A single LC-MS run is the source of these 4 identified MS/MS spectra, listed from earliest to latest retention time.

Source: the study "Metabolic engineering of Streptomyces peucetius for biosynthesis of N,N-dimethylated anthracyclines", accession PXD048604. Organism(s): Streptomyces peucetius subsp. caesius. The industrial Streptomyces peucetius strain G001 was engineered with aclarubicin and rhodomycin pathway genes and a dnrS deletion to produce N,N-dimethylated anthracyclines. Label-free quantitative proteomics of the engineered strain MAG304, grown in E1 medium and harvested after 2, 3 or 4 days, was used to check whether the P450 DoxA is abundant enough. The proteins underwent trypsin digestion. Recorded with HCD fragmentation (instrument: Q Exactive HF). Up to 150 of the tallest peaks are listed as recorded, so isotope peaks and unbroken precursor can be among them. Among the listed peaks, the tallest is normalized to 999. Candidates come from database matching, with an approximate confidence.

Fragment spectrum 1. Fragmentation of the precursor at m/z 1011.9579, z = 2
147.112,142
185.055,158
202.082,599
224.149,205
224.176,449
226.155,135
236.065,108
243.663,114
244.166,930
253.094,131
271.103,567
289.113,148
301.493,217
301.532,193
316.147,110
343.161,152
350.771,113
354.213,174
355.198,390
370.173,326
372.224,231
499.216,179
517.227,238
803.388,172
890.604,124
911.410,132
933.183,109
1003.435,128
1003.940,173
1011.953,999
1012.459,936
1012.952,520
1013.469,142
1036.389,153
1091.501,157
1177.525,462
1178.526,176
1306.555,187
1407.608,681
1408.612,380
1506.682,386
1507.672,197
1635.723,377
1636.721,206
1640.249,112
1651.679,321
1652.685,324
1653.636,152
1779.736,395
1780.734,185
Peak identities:
1011.953	p++
1012.459	p++ 13C
244.166	y2
1407.608	y12
202.082	b2
271.103	b3-H2O
1177.525	y10
1779.736	b16
355.198	y3-NH3
1506.682	y13
1408.612	y12 13C
1635.723	y14
370.173	b4-H2O
1652.685	b15 13C
1651.679	b15
517.227	b5
372.224	y3
1636.721	y14 13C
1306.555	y11
1780.734	b16 13C
499.216	b5-H2O
1178.526	y10 13C
354.213	y3-H2O
1003.940	p-NH3++ 13C
803.388	y6
185.055	b2-NH3
1091.501	b11
289.113	b3
147.112	y1
226.155	y2-H2O
911.410	y16++
1003.435	p-NH3++
Plausible peptides:
#1 NSSVEVTESGTERC[Carbamidomethyl]DQPK (0.99)

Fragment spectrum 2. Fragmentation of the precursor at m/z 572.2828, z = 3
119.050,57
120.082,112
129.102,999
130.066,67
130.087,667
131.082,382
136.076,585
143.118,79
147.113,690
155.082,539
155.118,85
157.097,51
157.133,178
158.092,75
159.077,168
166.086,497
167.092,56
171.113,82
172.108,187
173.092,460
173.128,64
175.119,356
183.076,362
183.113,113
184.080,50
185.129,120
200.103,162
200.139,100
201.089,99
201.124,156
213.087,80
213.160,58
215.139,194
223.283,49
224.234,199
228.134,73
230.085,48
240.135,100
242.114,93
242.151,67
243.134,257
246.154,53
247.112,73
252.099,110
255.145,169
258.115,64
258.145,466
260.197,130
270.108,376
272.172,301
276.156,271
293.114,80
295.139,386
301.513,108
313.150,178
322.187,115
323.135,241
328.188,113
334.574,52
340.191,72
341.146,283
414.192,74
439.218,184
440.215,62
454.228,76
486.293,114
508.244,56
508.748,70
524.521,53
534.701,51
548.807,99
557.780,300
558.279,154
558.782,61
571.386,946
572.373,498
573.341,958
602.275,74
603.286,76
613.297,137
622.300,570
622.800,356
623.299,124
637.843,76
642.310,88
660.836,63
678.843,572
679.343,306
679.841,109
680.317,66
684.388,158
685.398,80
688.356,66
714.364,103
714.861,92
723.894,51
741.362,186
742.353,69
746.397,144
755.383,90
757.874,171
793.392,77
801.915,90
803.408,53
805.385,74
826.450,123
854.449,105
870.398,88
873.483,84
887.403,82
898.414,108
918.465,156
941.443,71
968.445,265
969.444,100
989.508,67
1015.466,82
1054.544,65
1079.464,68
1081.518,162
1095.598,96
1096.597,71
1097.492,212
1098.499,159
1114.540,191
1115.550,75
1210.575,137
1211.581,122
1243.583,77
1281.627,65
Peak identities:
129.102	y1-H2O
147.113	y1
130.087	y1-NH3
136.076	imm(Y)
678.843	y10++
622.300	y9++
258.145	y2-H2O
173.092	a2
270.108	b3-H2O
183.076	b2-H2O
622.800	y9++ 13C
679.343	y10++ 13C
557.780	y8++
341.146	b4-H2O
276.156	y2
1114.540	y8
439.218	y3
757.874	y12++
558.279	y8++ 13C
613.297	y9-H2O++
623.299	y9++ 13C2
679.841	y10++ 13C2
714.364	y11++
201.089	b2
714.861	y11++ 13C
870.398	y6-NH3
1015.466	y7
1243.583	y9
793.392	y13++
454.228	b5-H2O
1115.550	y8 13C
602.275	y4
508.748	y7++ 13C
130.066	y2-NH3++
558.782	y8++ 13C2
508.244	y7++
184.080	b2-H2O 13C
Plausible peptides:
#1 EASALEVQREYYEK (0.99)

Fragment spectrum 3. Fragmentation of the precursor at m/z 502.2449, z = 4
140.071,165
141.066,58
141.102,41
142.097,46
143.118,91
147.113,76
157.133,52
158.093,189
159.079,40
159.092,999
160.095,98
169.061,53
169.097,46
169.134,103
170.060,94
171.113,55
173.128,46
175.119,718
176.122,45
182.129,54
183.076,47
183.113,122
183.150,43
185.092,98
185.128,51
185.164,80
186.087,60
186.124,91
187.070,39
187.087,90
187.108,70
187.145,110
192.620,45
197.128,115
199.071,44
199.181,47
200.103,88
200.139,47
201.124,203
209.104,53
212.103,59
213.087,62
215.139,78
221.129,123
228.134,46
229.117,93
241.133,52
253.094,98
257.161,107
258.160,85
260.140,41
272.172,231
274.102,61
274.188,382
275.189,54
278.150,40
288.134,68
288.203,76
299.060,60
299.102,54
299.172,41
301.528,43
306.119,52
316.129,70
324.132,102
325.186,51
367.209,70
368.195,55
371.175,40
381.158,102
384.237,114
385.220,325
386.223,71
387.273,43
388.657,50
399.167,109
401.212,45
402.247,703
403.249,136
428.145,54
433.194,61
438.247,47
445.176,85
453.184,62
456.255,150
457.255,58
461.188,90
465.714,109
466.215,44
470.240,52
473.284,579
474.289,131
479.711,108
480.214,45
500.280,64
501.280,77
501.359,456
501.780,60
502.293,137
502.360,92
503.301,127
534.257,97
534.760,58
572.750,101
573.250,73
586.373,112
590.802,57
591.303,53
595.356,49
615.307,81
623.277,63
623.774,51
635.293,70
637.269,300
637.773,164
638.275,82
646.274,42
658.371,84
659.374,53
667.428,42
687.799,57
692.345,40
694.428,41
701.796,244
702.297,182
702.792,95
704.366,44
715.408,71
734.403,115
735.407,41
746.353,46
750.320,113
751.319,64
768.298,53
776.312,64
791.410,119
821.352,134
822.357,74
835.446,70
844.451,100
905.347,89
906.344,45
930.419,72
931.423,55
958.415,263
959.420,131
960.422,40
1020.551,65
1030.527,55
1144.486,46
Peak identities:
159.092	imm(W)
175.119	y1
402.247	y3
473.284	y4
274.188	y2
385.220	y3-NH3
637.269	b10-H2O++
958.415	b8-H2O
701.796	b11-H2O++
158.093	y1-NH3
702.297	b11-H2O++ 13C
637.773	b10-H2O++ 13C
456.255	y4-NH3
403.249	y3 13C
821.352	b7-H2O
474.289	y4 13C
959.420	b8-H2O 13C
384.237	y3-H2O
750.320	b6-H2O
586.373	y5
399.167	b3-H2O
479.711	b8-H2O++
257.161	y2-NH3
324.132	HDA internal
572.750	b9-H2O++
844.451	y7
160.095	imm(W) 13C
253.094	HD internal
461.188	HDAH internal
200.103	AQ internal
445.176	WEE internal
638.275	b10-H2O++ 13C2
822.357	b7-H2O 13C
573.250	b9-H2O++ 13C
715.408	y6
386.223	y3-NH3 13C
635.293	b5-H2O
316.129	WE internal
288.134	TW internal
751.319	b6-H2O 13C
213.087	b2-H2O
457.255	y4-NH3 13C
1030.527	y8
275.189	y2 13C
209.104	AH internal
157.133	LA-CO internal
185.128	LA internal
200.139	QV-CO internal
1144.486	b9-H2O
228.134	QV internal
176.122	y1 13C
480.214	b8-H2O++ 13C
646.274	b10++
299.172	AQV internal
260.140	TW-CO internal
960.422	b8-H2O 13C2
187.070	DA internal
Plausible peptides:
#1 ETWVHDAHWEELAQVR (0.99)

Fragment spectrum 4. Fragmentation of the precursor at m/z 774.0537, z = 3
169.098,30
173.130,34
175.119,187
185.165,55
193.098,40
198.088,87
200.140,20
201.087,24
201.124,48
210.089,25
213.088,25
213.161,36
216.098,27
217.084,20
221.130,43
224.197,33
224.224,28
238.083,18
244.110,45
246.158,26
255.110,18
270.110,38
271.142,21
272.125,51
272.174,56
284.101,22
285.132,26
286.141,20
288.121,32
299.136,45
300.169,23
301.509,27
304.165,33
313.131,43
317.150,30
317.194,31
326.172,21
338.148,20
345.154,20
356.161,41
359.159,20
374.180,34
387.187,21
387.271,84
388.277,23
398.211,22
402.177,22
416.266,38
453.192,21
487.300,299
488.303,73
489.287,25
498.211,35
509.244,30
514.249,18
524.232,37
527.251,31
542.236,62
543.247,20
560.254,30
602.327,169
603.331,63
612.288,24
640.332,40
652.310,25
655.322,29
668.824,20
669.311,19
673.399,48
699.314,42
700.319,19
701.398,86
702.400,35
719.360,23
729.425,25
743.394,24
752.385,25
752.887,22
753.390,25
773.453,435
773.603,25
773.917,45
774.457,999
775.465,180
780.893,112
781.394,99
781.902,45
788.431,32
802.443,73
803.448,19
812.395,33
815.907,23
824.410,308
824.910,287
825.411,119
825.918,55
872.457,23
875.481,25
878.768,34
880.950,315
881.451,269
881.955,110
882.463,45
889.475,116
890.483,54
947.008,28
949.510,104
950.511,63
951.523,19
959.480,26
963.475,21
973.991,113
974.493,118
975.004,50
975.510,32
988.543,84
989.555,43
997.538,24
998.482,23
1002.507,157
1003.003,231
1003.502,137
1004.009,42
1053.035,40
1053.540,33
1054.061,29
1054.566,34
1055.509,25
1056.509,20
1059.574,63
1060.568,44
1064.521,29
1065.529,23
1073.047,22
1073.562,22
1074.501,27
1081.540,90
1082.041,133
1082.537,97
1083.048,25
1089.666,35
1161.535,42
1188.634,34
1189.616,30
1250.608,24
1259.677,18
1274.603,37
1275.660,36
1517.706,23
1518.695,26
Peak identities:
880.950	y17++
824.410	y16++
487.300	y5
824.910	y16++ 13C
881.451	y17++ 13C
1003.003	y19++ 13C
175.119	y1
602.327	y6
1002.507	y19++
1003.502	y19++ 13C2
1082.041	y21++ 13C
825.411	y16++ 13C2
974.493	y18++ 13C
973.991	y18++
780.893	y15++
881.955	y17++ 13C2
949.510	y9
781.394	y15++ 13C
1082.537	y21++ 13C2
1081.540	y21++
198.088	b3-H2O
701.398	y7
802.443	y8
488.303	y5 13C
603.331	y6 13C
950.511	y9 13C
542.236	b6-H2O
825.918	y16++ 13C3
201.124	IS internal
882.463	y17++ 13C3
781.902	y15++ 13C2
244.110	GW internal
299.136	b4-H2O
1004.009	y19++ 13C3
356.161	b5-H2O
1053.035	y20++
416.266	y4
702.400	y7 13C
173.130	IS-CO internal
1053.540	y20++ 13C
527.251	b11-NH3++
317.194	y3
560.254	b6
317.150	b4
655.322	b7-H2O
216.098	b3
246.158	y2
1518.695	b15
753.390	y14++ 13C2
752.385	y14++
1250.608	y12
300.169	y3-NH3
815.907	y16-NH3++
402.177	GTGW internal
752.887	y14++ 13C
387.187	TVDA internal
345.154	TGW internal
286.141	VDA internal
803.448	y8 13C
Plausible peptides:
#1 GTGTGWISGPRGEDFTVDAVAAR (0.99)